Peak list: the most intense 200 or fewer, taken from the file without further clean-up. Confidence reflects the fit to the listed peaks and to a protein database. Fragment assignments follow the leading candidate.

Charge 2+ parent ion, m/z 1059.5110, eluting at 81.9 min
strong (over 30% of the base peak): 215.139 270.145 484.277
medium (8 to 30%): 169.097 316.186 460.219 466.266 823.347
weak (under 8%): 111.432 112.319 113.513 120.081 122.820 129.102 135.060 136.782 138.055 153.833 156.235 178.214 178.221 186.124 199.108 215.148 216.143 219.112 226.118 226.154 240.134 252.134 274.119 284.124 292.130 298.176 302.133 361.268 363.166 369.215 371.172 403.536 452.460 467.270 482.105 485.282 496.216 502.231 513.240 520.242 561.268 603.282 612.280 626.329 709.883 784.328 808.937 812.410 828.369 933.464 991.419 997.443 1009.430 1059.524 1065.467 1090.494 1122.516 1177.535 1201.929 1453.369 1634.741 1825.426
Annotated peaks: {"215.14": "y(2)", "316.19": "y(3)", "484.28": "y(5)", "219.11": "b(2)", "520.24": "b(5)", "823.35": "b(8)", "1009.43": "b(9)", "1122.52": "b(10)", "1634.74": "b(15)", "298.18": "y(3)-H2O", "369.22": "y(4)-H2O", "466.27": "y(5)-H2O", "502.23": "b(5)-H2O", "603.28": "b(6)-H2O", "991.42": "b(9)-H2O", "169.10": "int PA", "199.11": "int TP", "252.13": "int PAT-H2O", "270.15": "int PAT", "284.12": "int ATE-H2O", "302.13": "int ATE", "120.08": "Imm-F", "216.14": "y(2) isotope", "467.27": "y(5)-H2O isotope", "485.28": "y(5) isotope"}
Top hit: FATEATSDWLNANNVPATPV
Confidence in the match: 90%
Calculated mass: 2117.0065 Da
Error: +0.4 ppm
Matched intensity: 64%
Cleavages seen: 8 of 19
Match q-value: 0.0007
Observed mass: 2117.007 Da
Order taken from the database: F1-A2, T3-A5, T6-D8, N11-V15, P16-A17, P19-V20

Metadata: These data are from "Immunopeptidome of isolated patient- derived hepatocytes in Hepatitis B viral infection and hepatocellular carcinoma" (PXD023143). Source organism: Homo sapiens. The sample: extract: HLA-I bound peptides (immunoprecipitation). Enzyme: none (no digestion step). Acquisition: HCD on Orbitrap Fusion Lumos.